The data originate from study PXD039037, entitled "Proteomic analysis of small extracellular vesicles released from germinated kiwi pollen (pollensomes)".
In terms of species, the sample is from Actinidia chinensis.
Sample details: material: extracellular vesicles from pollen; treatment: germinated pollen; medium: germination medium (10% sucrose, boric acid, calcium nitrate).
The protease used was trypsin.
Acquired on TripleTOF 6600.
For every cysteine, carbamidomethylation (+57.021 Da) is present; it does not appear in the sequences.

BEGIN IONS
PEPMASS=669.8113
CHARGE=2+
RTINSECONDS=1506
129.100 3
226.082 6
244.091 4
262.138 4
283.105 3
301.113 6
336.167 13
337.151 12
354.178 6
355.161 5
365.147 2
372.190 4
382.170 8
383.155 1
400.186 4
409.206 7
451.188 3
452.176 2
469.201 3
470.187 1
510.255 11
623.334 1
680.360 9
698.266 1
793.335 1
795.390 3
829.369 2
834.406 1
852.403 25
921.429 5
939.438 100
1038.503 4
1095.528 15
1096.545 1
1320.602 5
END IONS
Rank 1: ENGVSGDGITFDK (prob. 99%)
Mods: none
Calculated mass: 1337.6099 Da
Error: -1.4 ppm
Explained intensity: 82%
Species: Actinidia chinensis
Assigned peaks:
m/z 939.438: y9
m/z 852.403: y8
m/z 1095.528: y11
m/z 510.255: y4
m/z 680.360: y6
m/z 382.170: b4-H2O
m/z 409.206: y3
m/z 301.113: b3
m/z 226.082: b2-H2O
m/z 921.429: y9-H2O
m/z 1038.503: y10
m/z 262.138: y2
m/z 400.186: b4
m/z 244.091: b2
m/z 283.105: b3-H2O
m/z 795.390: y7
m/z 129.100: y1-H2O
m/z 469.201: b5-H2O
m/z 829.369: b9
m/z 623.334: y5
m/z 698.266: b8-H2O
m/z 470.187: b5-NH3
m/z 383.155: b4-NH3
m/z 834.406: y8-H2O